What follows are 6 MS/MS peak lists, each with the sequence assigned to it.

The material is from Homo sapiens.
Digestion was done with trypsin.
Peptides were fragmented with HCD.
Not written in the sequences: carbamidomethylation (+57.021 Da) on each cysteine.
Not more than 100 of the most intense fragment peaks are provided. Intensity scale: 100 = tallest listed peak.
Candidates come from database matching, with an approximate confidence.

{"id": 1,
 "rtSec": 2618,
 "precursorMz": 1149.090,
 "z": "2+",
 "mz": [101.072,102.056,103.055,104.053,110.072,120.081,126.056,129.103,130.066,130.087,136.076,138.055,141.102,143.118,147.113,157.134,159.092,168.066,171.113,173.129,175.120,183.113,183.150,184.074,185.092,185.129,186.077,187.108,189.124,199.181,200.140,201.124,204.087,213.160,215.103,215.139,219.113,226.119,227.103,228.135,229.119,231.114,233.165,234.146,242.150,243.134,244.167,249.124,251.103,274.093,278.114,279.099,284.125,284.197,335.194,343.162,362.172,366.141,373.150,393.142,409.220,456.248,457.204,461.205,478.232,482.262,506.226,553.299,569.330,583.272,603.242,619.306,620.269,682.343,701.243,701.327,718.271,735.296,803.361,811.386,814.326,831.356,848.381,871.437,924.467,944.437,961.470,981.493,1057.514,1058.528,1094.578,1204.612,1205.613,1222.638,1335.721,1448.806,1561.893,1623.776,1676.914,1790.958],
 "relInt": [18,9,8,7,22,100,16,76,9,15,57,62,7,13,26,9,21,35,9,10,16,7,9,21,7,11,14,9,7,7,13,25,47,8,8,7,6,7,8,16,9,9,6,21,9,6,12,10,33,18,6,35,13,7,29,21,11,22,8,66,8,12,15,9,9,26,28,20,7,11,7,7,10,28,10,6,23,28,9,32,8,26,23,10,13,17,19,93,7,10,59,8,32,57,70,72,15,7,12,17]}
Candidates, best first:
1) DYNLNDILLQLGIEEAFTSK at M+1: 0.90
Backbone bonds with an ion: 18 of 19
Species: Homo sapiens
Measured neutral mass: 2296.165 Da (M+1 peak)
Interpreted peaks: immonium F 120.08 | y9 981.49 | y1-H2O 129.10 | y13 1448.81 | y12 1335.72 | b3 393.14 | y10 1094.58 | immonium Y 136.08 | y11 1222.64 | b2 279.10 | a2 251.10 | y7 811.39 | y11-NH3 1205.61 | y3 335.19 | b6 735.30 | b4 506.23 | y6 682.34 | b7-NH3 831.36 | y1 147.11 | y4 482.26 | internal DI-CO 201.12 | b6-NH3 718.27 | b7 848.38 | y2 234.15 | internal LND 343.16 | y5 553.30 | b8 961.47 | immonium Q 101.07 | y16 1790.96 | b8-NH3 944.44 | internal NL 228.14 | y1-NH3 130.09 | internal NLND 457.20 | y14 1561.89 | internal LG-CO 143.12 | y8 924.47 | internal NL-CO 200.14 | y15 1676.91 | internal LNDI 456.25 | b5 620.27 | internal FT 249.12 | immonium E 102.06 | a4 478.23 | internal LQ 242.15 | internal FT-H2O 231.11 | internal DI 229.12 | internal LG 171.11 | internal IE-CO 215.14 | internal LGI 284.20 | b9-NH3 1057.51 | b5-NH3 603.24 | internal YN 278.11 | internal AF 219.11 | internal IE 243.13

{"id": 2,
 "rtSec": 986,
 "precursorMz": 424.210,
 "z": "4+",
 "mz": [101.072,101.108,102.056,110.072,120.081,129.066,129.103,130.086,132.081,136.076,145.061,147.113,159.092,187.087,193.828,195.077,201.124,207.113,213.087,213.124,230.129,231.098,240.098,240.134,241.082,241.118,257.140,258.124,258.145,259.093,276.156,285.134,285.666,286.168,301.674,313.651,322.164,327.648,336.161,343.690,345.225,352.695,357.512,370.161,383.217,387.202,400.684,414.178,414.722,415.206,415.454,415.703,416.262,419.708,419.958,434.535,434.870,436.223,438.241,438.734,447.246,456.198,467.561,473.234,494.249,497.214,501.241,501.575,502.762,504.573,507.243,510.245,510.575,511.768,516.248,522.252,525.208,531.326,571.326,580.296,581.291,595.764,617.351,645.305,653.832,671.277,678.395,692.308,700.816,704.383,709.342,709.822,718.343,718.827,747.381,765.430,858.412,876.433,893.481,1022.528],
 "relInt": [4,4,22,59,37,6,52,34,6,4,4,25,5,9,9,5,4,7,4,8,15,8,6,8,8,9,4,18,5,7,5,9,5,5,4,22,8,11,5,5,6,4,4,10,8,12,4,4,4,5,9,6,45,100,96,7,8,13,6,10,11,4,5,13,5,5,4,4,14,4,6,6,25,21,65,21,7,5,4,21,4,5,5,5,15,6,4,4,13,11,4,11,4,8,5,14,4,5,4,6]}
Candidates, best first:
1) KEEFHEQSFRVEK at M+1: 0.90
Backbone bonds with an ion: 11 of 12
Species: Homo sapiens
Measured neutral mass: 1692.811 Da (M+1 peak)
Interpreted peaks: p-NH3++++ 419.71 | p-NH3++++ isotope 419.96 | b12+++ 516.25 | immonium H 110.07 | y1-H2O 129.10 | immonium F 120.08 | y1-NH3 130.09 | y1 147.11 | immonium E 102.06 | y9++ 580.30 | y8++ 511.77 | y12+++ 522.25 | y10++ 653.83 | y6 765.43 | y8-H2O++ 502.76 | y10+++ 436.22 | b11+++ 473.23 | y9+++ 387.20 | b5-NH3++ 327.65 | y7++ 447.25 | y7-NH3++ 438.73 | b3-NH3 370.16 | b2-NH3 241.12 | internal FH 285.13 | b2-H2O 240.13 | internal EE-CO 231.10 | internal EE-H2O 241.08 | y6++ 383.22 | internal EE 259.09 | y7-H2O++ 438.24 | y8 1022.53 | y2 276.16 | b2 258.15 | y4 531.33 | b5++ 336.16 | immonium Q 101.07 | internal EFH 414.18 | b11++ 709.34 | internal FH-CO 257.14 | b7-NH3++ 456.20 | y5 678.40 | a1 101.11 | b6++ 400.68 | y7 893.48

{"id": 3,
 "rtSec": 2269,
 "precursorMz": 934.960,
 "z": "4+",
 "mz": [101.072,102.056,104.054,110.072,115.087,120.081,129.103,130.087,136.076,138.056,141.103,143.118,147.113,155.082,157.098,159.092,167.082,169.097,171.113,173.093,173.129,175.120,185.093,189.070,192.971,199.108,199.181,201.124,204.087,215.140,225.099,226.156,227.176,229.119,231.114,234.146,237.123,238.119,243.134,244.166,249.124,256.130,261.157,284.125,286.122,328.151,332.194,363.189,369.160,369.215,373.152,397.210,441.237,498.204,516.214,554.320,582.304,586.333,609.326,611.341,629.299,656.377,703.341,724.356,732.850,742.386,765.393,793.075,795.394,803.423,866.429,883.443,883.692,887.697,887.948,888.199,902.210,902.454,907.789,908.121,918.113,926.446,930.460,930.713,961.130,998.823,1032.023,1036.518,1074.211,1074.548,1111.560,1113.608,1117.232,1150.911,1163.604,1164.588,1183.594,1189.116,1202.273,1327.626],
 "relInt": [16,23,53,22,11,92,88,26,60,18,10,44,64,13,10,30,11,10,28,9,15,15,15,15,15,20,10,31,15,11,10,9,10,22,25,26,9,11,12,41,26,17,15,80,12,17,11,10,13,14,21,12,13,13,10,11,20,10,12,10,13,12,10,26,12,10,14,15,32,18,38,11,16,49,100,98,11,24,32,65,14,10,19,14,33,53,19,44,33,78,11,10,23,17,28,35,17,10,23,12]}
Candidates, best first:
1) MGPTELLIEMEDWKGDKVKAHYGGFTVQNEANK at M+1: 0.90
Backbone bonds with an ion: 17 of 32
Species: Homo sapiens
Measured neutral mass: 3735.811 Da (M+1 peak)
Interpreted peaks: y31++++ isotope 887.95 | y31++++ 2nd isotope 888.20 | immonium F 120.08 | y1-H2O 129.10 | y28+++ isotope 1074.55 | y1 147.11 | immonium Y 136.08 | immonium M 104.05 | y26+++ 998.82 | y31++++ 887.70 | y27+++ 1036.52 | y25+++ 961.13 | y28+++ 1074.21 | immonium W 159.09 | y1-NH3 130.09 | y29+++ 1117.23 | immonium E 102.06 | y32+++ 1202.27 | immonium H 110.07 | p-NH3++++ 930.46 | y19++ 1032.02 | internal PTE 328.15 | y30+++ 1150.91 | internal GPT 256.13 | immonium Q 101.07 | y21+++ 793.08 | y2 261.16 | b2 189.07 | y24+++ 918.11 | p-NH3++++ isotope 930.71 | b5-H2O 498.20 | b6 629.30 | b4-H2O 369.16 | internal PTEL 441.24 | y12 1327.63 | y13++ 732.85 | b3 286.12 | internal GPT-H2O 238.12 | internal PTELL 554.32 | y3 332.19 | b5 516.21 | y21++ 1189.12 | y6 703.34 | b7 742.39

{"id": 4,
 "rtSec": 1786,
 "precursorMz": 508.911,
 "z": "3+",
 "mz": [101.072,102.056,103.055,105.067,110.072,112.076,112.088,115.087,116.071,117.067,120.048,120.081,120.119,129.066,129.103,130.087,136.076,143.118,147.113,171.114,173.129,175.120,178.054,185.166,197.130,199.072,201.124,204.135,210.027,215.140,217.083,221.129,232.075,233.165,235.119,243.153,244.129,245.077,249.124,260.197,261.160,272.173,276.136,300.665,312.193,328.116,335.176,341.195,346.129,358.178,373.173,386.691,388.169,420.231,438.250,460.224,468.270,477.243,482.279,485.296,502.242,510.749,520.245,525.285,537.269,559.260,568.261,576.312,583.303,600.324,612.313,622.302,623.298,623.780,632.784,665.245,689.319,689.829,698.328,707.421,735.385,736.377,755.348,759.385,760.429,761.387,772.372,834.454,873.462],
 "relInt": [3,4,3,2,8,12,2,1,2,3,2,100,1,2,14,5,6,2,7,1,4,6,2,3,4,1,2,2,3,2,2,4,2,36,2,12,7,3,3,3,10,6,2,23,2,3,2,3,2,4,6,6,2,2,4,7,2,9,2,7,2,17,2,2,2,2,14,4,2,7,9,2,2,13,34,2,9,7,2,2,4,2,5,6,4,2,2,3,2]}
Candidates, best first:
1) FLEDTFGN(deam)DGRPR: 0.99
Backbone bonds with an ion: 11 of 12
Species: Homo sapiens
Measured neutral mass: 1523.711 Da
Interpreted peaks: immonium F 120.08 | a2 233.17 | y11++ 632.78 | y5++ 300.67 | y9++ 510.75 | y10++ 568.26 | y11-H2O++ 623.78 | y4++ 243.15 | b2 261.16 | y12++ 689.32 | y4 485.30 | y5 600.32 | y8++ 460.22 | y2 272.17 | y7++ 386.69 | y1 175.12 | y7-NH3 755.35 | internal TF-CO 221.13 | y6++ 358.18 | immonium E 102.06 | internal ED 245.08 | internal EDT-H2O 328.12 | internal TF 249.12 | y6-NH3 698.33 | internal EDT 346.13 | y10-H2O++ 559.26 | y7 772.37 | y4-NH3 468.27 | y5-NH3 583.30 | immonium R-NH3 112.09 | internal DT 217.08 | internal DT-H2O 199.07

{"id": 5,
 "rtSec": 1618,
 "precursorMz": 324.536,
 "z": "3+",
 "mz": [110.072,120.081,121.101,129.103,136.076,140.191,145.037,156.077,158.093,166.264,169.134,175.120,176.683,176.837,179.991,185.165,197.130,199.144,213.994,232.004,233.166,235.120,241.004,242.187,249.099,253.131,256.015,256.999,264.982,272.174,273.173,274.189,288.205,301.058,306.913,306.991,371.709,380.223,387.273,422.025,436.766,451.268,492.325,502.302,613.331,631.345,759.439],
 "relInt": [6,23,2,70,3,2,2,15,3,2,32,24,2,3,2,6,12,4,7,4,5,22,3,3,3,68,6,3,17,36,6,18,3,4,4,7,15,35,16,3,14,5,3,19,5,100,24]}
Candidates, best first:
1) VIKEDIVR: 0.99
Backbone bonds with an ion: 7 of 7
Species: Homo sapiens
Measured neutral mass: 970.586 Da
Interpreted peaks: y5 631.35 | y6++ 380.22 | y1 175.12 | y6 759.44 | y4 502.30 | y2 274.19 | y3 387.27 | y6-NH3++ 371.71 | y7++ 436.77 | a2 185.17 | y5-H2O 613.33 | y1-NH3 158.09 | internal IK 242.19

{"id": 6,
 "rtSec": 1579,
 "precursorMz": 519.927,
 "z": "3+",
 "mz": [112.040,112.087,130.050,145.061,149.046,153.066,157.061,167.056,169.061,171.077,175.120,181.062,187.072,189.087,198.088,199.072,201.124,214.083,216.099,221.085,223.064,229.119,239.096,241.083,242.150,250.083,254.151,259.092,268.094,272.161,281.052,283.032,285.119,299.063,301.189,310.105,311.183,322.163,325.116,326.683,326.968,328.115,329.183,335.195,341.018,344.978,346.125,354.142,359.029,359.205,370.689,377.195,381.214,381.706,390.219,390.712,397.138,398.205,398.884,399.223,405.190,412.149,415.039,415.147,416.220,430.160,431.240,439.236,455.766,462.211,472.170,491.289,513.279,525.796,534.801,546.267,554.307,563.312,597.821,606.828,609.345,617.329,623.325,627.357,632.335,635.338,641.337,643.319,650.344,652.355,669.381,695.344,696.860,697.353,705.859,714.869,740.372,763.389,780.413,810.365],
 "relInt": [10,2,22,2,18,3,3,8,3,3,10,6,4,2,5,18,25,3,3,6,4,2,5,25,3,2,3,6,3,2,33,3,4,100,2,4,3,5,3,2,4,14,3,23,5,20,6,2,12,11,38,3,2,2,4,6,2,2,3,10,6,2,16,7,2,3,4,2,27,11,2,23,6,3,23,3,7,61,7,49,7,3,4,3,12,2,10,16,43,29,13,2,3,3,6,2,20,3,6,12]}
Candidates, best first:
1) (ac)-SESSGSALQPGRPSR: 0.99
Backbone bonds with an ion: 11 of 14
Species: Homo sapiens
Measured neutral mass: 1556.759 Da
Interpreted peaks: y11++ 563.31 | y12++ 606.83 | y13++ 650.34 | y6-NH3 652.36 | y8++ 455.77 | b2-H2O 241.08 | y6++ 335.20 | y10++ 534.80 | y9++ 491.29 | b1 130.05 | b3-H2O 328.12 | y6 669.38 | y3 359.21 | y13-H2O++ 641.34 | y1 175.12 | y7++ 399.22 | y12-H2O++ 597.82 | b4-H2O 415.15 | y7-NH3 780.41 | y7-NH3++ 390.71 | b3 346.13 | y14-H2O++ 705.86 | b2 259.09 | internal GSA-H2O 198.09 | y7-H2O++ 390.22 | internal PGR 311.18 | internal LQ 242.15 | y10-H2O++ 525.80 | internal GSA 216.10 | internal GSAL 329.18 | internal SAL-H2O 254.15 | y14++ 714.87 | b5-H2O 472.17 | y6-NH3++ 326.68 | internal SAL 272.16 | internal SG 145.06 | immonium R-NH3 112.09